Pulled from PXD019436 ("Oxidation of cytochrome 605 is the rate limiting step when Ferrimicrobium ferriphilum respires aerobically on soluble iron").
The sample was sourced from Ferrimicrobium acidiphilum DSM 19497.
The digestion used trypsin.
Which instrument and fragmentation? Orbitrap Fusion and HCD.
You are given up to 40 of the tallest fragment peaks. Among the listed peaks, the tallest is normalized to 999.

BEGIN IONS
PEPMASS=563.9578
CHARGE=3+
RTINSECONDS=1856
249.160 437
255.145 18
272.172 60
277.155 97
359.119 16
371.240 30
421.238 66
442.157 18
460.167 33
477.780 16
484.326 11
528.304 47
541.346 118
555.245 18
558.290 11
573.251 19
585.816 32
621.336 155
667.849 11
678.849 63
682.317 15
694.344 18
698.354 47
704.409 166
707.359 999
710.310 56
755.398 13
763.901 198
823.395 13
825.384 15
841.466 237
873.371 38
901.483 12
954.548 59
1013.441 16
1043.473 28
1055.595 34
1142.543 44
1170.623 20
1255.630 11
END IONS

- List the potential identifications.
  {"YLGDADTIHYGLVPR": "confident"}

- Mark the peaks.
  249.160,a2
255.145,y2-NH3
272.172,y2
277.155,b2
359.119,int GDAD
371.240,y3
421.238,y7^2+
477.780,y8^2+
484.326,y4
528.304,y9^2+
541.346,y5
585.816,y10^2+
621.336,y11^2+
678.849,y12^2+
698.354,y13-H2O^2+
704.409,y6
707.359,y13^2+
763.901,y14^2+
841.466,y7
954.548,y8
1055.595,y9
1170.623,y10

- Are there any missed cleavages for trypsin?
  Zero.

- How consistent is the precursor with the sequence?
  The calculated m/z is 563.9580, so the error is -0.4 ppm.